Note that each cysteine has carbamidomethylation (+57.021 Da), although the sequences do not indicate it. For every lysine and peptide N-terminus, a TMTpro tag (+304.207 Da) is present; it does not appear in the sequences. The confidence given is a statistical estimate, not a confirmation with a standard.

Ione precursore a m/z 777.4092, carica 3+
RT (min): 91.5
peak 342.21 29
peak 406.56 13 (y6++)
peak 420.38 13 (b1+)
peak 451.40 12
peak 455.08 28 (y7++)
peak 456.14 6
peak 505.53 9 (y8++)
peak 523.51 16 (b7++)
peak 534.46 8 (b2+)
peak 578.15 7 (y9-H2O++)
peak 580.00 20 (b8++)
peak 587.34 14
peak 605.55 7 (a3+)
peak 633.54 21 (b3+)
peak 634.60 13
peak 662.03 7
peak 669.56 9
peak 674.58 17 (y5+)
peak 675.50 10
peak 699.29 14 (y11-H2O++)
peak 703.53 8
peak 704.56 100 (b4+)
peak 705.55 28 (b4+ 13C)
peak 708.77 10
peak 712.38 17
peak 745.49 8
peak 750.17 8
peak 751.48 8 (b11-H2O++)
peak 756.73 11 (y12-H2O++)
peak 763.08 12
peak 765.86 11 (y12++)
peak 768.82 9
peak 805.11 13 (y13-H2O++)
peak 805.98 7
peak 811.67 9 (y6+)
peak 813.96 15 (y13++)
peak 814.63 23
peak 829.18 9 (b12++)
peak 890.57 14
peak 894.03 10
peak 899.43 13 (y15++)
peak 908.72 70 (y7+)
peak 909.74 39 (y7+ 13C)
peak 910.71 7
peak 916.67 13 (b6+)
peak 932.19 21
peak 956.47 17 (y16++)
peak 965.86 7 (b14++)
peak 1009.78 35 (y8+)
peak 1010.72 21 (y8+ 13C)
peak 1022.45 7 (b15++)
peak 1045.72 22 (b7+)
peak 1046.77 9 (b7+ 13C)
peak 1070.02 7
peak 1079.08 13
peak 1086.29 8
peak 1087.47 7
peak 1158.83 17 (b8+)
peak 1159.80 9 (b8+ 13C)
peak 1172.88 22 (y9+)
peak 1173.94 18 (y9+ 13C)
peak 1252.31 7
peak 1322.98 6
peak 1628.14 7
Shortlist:
- N[+0.9840]NVAPDELYTPHSWLLR	tentative
- NN[+0.9840]VAPDELYTPHSWLLR	tentative
From protein: Lanosterol synthase (LSS, P48449) | Species: Homo sapiens | Neutral mass: 2329.206 Da

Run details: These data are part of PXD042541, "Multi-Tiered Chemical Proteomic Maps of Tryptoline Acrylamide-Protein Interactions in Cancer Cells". Species: Homo sapiens. Experimental condition: strain: Ramos; material: cells. The proteins underwent trypsin digestion. MS2 fragmentation method: CID. MS2 resolution: low (0.5 m/z tolerance).